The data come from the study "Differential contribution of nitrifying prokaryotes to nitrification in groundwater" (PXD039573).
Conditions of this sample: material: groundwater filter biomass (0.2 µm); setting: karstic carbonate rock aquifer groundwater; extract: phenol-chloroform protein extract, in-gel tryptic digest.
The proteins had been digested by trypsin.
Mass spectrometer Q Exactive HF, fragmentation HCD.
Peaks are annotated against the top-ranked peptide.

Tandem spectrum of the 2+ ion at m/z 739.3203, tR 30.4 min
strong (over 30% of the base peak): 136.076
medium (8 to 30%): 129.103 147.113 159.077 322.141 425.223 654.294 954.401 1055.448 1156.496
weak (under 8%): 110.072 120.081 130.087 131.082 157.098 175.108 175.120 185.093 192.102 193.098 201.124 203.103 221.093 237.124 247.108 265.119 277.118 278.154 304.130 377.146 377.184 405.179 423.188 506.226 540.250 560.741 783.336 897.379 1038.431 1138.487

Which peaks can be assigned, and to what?
147.113 → y1+ +K
278.154 → y2+ +M
425.223 → y3+ +F
540.250 → y4+ +D
654.294 → y5+ +N
783.336 → y6+ +E
897.379 → y7+ +N
954.401 → y8+ +G
1055.448 → y9+ +T
1156.496 → y10+ +T
159.077 → b2+ +TG
322.141 → b3+ +Y
423.188 → b4+ +T
129.103 → y1-H2O+
130.087 → y1-NH3+
1038.431 → y9-NH3+
1138.487 → y10-H2O+
304.130 → b3-H2O+
405.179 → b4-H2O+
506.226 → b5-H2O+
131.082 → a2+
175.108 → TT-CO internal
185.093 → TT-H2O internal
193.098 → GY-CO internal
203.103 → TT internal
221.093 → GY internal
237.124 → YT-CO internal
247.108 → YT-H2O internal
265.119 → YT internal
377.146 → NDF internal
120.081 → immonium F
136.076 → immonium Y

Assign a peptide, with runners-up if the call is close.
TGYTTGNENDFMK
Est. probability: 0.99